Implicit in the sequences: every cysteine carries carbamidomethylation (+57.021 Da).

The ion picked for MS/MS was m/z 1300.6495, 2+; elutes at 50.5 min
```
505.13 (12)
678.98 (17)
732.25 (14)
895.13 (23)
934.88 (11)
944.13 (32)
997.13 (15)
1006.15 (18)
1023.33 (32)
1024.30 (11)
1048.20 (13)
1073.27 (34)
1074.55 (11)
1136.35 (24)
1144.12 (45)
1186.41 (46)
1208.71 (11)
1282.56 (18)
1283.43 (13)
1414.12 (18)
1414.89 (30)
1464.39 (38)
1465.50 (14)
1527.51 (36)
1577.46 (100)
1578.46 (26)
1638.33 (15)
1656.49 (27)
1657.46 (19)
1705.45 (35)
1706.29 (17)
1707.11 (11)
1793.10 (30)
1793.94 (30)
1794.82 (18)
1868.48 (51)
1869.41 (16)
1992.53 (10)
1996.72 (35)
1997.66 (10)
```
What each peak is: 505.13 = y5 | 678.98 = b6 | 732.25 = y7 | 895.13 = y8 | 934.88 = b15++ | 944.13 = b8 | 997.13 = y17++ | 1006.15 = y9-NH3 | 1023.33 = y9 | 1024.30 = y9 iso1 | 1048.20 = b17++ | 1073.27 = b9 | 1136.35 = y10 | 1144.12 = y19++ | 1186.41 = b10 | 1208.71 = y20++ | 1464.39 = b12 | 1465.50 = b12 iso1 | 1527.51 = y13 | 1577.46 = b13 | 1578.46 = b13 iso1 | 1656.49 = y14 | 1657.46 = y14 iso1 | 1705.45 = b14 | 1706.29 = b14 iso1 | 1868.48 = b15 | 1869.41 = b15 iso1 | 1992.53 = y17 | 1996.72 = b16 | 1997.66 = b16 iso1
What it could be:
1) ALEFFAQHELDYIQYQVTAADK (confidence 0.99)
Bond coverage: 13 of 21; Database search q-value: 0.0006; Protein's organism: Trichococcus patagoniensis

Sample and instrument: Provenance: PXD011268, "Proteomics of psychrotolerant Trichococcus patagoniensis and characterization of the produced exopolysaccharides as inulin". Sample: Trichococcus patagoniensis. Experimental condition: strain: DSM 18806T; material: cells; treatment: growth at 0 °C; extract: French press lysate, in-gel tryptic digest; fraction: gel slice c. Proteins were cut into peptides with trypsin. Fragmentation by CID; spectra measured on LTQ Orbitrap. MS2 resolution: low (0.5 m/z tolerance).